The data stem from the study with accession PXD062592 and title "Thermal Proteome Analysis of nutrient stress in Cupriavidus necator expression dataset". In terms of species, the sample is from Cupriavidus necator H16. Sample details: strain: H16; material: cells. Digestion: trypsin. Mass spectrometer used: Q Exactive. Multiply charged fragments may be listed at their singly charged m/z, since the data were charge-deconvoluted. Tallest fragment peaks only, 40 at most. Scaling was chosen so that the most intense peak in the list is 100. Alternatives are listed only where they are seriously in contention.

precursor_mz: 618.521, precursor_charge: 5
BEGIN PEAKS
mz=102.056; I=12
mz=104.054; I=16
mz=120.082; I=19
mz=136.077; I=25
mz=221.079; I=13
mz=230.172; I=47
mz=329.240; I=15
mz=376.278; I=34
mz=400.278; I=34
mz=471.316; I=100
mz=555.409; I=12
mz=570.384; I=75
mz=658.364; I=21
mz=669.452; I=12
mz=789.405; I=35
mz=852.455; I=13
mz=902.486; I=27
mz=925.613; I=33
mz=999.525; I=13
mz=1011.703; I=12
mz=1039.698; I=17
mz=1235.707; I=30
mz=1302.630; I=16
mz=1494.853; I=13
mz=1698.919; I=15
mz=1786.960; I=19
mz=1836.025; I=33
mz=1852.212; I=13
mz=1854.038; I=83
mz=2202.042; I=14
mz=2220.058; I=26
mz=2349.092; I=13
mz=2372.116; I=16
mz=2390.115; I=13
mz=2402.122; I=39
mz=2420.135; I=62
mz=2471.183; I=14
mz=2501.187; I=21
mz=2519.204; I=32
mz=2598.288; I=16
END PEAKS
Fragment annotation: 376.28 y1 +K(tmt); 1302.63 y10; 2220.06 y18; 2349.09 y19 +E; 2420.14 y20 +A; 2519.20 y21 +V; 329.24 b1 +(tmt)-V; 400.28 b2 +A; 471.32 b3 +A; 570.38 b4 +V; 669.45 b5 +V; 1494.85 b13; 1786.96 b15 +YE; 2202.04 y18-H2O; 2402.12 y20-H2O; 2501.19 y21-H2O; 102.06 imm. E; 104.05 imm. M; 136.08 imm. Y; 230.17 intact tag
Possible identities:
1) (tmt)-VAAVVAELRPDGSYEVIGMGQSESK(tmt) with a calcium ion in place of two protons (+37.947 Da) (unlocalised) (prob. 0.40)